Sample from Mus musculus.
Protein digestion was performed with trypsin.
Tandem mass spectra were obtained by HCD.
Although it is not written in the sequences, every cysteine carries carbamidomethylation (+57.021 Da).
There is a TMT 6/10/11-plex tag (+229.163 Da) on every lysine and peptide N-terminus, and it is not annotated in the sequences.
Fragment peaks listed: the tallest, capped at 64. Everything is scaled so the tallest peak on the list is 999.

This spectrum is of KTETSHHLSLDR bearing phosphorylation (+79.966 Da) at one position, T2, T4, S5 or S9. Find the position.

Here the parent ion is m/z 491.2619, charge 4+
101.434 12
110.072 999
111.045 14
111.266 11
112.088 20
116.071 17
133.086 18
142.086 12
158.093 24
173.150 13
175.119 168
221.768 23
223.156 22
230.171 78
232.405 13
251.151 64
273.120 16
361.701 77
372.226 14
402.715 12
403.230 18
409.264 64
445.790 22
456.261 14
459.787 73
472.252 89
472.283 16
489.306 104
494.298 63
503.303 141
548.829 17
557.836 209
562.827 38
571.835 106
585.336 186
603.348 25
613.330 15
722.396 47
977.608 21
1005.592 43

Site: S9. Peptide: KTETSHHLS(+79.97)LDR. What is seen for b5(2+) at 503.303, b6(2+) at 571.835 and b5 at 1005.592 fits S9 and does not fit S5. Modification at S9 explains b4(2+) at 459.787, b5(2+) at 503.303 and b6(2+) at 571.835; modification at T4 does not. b4(2+) at 459.787, b5(2+) at 503.303 and b6(2+) at 571.835 will fit S9 but will not fit T2.

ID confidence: near certain
Fragment matches: {"immonium H": 110.072, "immonium R-17": 112.088, "y1-17": 158.093, "y1": 175.119, "internal HL-28": 223.156, "tag ion": 230.171, "internal HL": 251.151, "y2-17": 273.120, "y6-98(2+)": 361.701, "y3": 403.230, "b3(2+)": 409.264, "b4(2+)": 459.787, "y4-98": 472.252, "b5-18(2+)": 494.298, "b5(2+)": 503.303, "b6-18(2+)": 562.827, "b6(2+)": 571.835, "y5-98": 585.336, "y6-98": 722.396, "a5": 977.608, "b5": 1005.592}